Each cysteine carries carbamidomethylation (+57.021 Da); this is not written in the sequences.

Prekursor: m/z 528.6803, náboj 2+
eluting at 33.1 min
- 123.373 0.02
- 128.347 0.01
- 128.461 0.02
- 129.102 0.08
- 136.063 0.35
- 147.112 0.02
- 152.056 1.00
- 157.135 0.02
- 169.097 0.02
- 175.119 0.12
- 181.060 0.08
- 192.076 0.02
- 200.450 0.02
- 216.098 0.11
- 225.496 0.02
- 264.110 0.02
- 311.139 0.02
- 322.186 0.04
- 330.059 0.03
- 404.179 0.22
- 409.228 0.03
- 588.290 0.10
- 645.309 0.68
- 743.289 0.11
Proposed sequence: SQGS[Phospho]S[Phospho]QFR
Assignment confidence: good
Modified residues: phosphorylation on S4 and phosphorylation on S5; Monoisotopic mass: 1055.3475 Da; Precursor error: -1.3 ppm; Share of listed intensity explained: 12%; Backbone bonds with an ion: 3 of 7; From protein: Serine/threonine-protein phosphatase 2A 56 kDa regulatory subunit alpha isoform (PPP2R5A, Q15172); Organism: Homo sapiens; Neutral mass: 1055.346 Da; Residues whose order the peaks leave open: S1-Q2, G3-Q6
Ion assignments: y1 at 175.119 | b2 at 216.098 | y2 at 322.186 | y6-H3PO4 at 743.289

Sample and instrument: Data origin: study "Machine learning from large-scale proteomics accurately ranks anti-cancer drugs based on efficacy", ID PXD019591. Material from Homo sapiens was analysed. Digestion of the proteins employed trypsin. Instrument of acquisition: Q Exactive Plus.